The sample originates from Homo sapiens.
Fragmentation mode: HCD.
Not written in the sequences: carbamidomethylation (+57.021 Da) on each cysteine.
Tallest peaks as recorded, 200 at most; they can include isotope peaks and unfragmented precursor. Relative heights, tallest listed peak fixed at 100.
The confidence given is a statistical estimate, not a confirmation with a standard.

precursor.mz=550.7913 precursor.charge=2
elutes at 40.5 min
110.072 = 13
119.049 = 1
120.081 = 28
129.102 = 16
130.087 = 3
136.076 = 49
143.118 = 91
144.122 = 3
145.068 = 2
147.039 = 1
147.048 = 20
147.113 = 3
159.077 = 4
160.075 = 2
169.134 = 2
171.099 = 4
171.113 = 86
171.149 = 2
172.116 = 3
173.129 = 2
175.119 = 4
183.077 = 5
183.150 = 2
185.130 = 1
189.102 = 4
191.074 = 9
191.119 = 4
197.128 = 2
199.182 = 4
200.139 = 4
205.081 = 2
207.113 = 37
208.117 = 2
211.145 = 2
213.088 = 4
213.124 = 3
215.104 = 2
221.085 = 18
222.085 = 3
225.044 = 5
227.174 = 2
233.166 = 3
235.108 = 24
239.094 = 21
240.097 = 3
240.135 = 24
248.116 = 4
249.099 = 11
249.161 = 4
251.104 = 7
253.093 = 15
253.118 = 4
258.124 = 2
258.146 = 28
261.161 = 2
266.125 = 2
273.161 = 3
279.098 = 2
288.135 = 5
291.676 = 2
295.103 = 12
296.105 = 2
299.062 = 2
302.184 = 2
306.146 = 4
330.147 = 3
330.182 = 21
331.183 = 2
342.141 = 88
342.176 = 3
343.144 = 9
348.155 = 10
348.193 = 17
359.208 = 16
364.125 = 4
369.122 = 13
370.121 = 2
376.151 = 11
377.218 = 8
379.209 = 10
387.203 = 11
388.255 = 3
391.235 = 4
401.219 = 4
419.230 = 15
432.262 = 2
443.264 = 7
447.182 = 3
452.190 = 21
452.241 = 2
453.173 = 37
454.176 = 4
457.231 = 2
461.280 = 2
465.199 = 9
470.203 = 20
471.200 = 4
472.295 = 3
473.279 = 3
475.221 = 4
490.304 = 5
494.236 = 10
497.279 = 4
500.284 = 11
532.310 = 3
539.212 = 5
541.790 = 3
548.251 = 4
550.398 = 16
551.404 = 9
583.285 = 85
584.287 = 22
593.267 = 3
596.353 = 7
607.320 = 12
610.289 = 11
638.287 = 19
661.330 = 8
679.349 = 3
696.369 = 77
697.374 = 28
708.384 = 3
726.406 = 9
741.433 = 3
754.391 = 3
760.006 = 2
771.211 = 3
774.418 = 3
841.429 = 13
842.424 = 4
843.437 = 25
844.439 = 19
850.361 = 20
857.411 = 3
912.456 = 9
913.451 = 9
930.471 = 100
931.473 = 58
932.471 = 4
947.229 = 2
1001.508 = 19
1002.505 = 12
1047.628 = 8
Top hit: VASFLLQHDA - high
Modified residues: none; Elemental formula: C50H77N13O15; Monoisotopic mass: 1099.5662 Da; Share of listed intensity explained: 67%; Protein: Ankyrin repeat domain-containing protein 49 (ANKRD49, Q8WVL7); Organism: Homo sapiens; Measured neutral mass: 1099.568 Da
Ions assigned:
mz,ion
930.47,y8
143.12,a2
342.14,y3
171.11,b2
583.29,y5
696.37,y6
931.47,y8 isotope
207.11,int. SF-CO
453.17,y4-NH3
258.15,b3
120.08,imm. F
697.37,y6 isotope
843.44,y7
235.11,int. SF
240.14,b3-H2O
584.29,y5 isotope
330.18,int. SFL-H2O
452.19,y4-H2O
470.20,y4
1001.51,y9
844.44,y7 isotope
348.19,int. SFL
419.23,int. ASFL
253.09,int. HD
110.07,imm. H
1002.51,y9 isotope
500.28,b5-H2O
387.20,b4-H2O
379.21,int. LQH
494.24,int. LQHD
343.14,y3 isotope
912.46,y8-H2O
913.45,y8-H2O isotope
288.14,int. ASF-H2O
454.18,y4-NH3 isotope
932.47,y8 2nd isotope
159.08,int. AS
306.15,int. ASF
233.17,int. FL-CO
144.12,a2 isotope
679.35,y6-NH3
541.79,precursor-H2O^2
741.43,b7-H2O
172.12,b2 isotope
266.13,int. QH
261.16,int. FL
461.28,int. SFLL
205.08,y2
331.18,int. SFL-H2O isotope
208.12,int. SF-CO isotope